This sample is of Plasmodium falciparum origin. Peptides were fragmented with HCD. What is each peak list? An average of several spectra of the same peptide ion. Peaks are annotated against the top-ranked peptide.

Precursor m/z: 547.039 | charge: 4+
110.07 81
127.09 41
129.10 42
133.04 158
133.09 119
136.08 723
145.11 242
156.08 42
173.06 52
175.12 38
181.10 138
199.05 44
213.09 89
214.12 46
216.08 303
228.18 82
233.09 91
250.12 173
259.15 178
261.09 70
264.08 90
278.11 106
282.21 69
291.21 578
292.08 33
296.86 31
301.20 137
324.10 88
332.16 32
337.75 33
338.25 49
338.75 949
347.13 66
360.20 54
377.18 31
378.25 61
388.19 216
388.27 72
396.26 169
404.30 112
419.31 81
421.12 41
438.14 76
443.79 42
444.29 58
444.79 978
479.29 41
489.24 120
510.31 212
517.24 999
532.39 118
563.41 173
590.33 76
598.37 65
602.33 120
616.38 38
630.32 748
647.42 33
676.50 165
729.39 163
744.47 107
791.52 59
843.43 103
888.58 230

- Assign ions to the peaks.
  291.21 = y1 | 563.41 = y2 | 282.21 = y2(2+) | 676.50 = y3 | 338.75 = y3(2+) | 791.52 = y4 | 396.26 = y4(2+) | 888.58 = y5 | 444.79 = y5(2+) | 296.86 = y5(3+) | 510.31 = y6(2+) | 590.33 = y7(2+) | 259.15 = b1 | 388.19 = b2 | 517.24 = b3 | 630.32 = b4 | 729.39 = b5 | 843.43 = b6 | 360.20 = a2 | 489.24 = a3 | 602.33 = a4 | 213.09 = int. PD | 214.12 = int. VN | 250.12 = int. NY-CO | 264.08 = int. C(cam)M-CO | 278.11 = int. NY | 292.08 = int. C(cam)M | 324.10 = int. YC(cam) | 377.18 = int. VNY | 438.14 = int. NYC(cam) | 598.37 = int. PDIK(itraq4) | 133.04 = imm. C(cam) | 136.08 = imm. Y | 145.11 = whole tag

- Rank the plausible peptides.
  (itraq4)-NEELVNYC(cam)MPDIK(itraq4)K(itraq4)
Confidence: 99%
Other possibilities: none found

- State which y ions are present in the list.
  y1, y2, y3, y4, y5, y6 and y7.

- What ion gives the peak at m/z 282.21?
  m/z 282.21 is due to y2(2+), that is, the last 2 residues (KK), charge 2+.